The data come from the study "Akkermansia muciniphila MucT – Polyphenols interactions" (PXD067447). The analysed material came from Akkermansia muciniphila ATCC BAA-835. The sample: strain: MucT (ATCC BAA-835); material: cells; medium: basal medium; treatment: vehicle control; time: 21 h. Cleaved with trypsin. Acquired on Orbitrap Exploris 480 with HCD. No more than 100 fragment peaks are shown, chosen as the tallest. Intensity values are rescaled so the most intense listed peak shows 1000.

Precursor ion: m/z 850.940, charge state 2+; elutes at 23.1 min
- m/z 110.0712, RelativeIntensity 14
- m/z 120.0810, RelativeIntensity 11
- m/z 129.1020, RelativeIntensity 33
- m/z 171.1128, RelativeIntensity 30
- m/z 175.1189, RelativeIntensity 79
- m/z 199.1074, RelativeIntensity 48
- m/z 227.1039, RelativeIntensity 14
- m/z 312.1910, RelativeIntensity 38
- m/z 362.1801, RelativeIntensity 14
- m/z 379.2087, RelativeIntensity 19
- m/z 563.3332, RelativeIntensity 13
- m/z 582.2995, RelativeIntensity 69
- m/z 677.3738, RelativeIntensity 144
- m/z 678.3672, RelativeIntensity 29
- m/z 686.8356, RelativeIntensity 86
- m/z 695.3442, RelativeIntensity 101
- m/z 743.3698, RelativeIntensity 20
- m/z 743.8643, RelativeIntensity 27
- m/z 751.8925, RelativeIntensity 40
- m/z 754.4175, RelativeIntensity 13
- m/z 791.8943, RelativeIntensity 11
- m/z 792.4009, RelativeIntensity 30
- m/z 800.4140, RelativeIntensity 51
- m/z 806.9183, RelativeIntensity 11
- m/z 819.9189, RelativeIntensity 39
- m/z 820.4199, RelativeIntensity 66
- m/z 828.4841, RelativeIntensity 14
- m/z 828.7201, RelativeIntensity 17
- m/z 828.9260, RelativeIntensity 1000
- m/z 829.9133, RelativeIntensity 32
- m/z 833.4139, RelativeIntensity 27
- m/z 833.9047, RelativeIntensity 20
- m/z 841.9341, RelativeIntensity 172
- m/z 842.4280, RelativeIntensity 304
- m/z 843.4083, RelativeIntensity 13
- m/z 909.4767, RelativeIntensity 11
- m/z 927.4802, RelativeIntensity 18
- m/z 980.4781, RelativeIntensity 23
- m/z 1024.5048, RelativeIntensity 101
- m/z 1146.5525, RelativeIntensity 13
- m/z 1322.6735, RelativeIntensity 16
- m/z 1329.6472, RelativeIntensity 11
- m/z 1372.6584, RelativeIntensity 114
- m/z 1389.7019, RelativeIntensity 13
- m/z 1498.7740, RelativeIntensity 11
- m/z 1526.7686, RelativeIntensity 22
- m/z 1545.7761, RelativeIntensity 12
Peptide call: TPLPENTRDNALGFR - almost certain
Mods: none | Chemical formula: C73H117N23O24 | Monoisotopic mass: 1699.8642 Da | Cleavages seen: 9 of 14 | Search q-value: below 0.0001 | Protein match: Serine/threonine protein kinase (Amuc_0078, B2ULD4) | Protein positions: 844-858 | Species: Akkermansia muciniphila | Order taken from the database: P4-E5, N6-R8, A11-L12, G13-F14
Peak identities: imm. F 120.0810, a2 171.1128, y1 175.1189, b2 199.1074, int(PE) 227.1039, b3 312.1910, y3-NH3 362.1801, y3 379.2087, y5 563.3332, y10²⁺ 582.2995, y6 677.3738, y12-NH3²⁺ 686.8356, y12²⁺ 695.3442, y13-NH3²⁺ 743.3698, y13²⁺ 751.8925, y14-NH3²⁺ 791.8943, y7 792.4009, y14²⁺ 800.4140, parent-H2O²⁺ 841.9341, parent-NH3²⁺ 842.4280, b8 909.4767, b9 1024.5048, y10-NH3 1146.5525, b12 1322.6735, y12-NH3 1372.6584, y12 1389.7019, a14 1498.7740, b14 1526.7686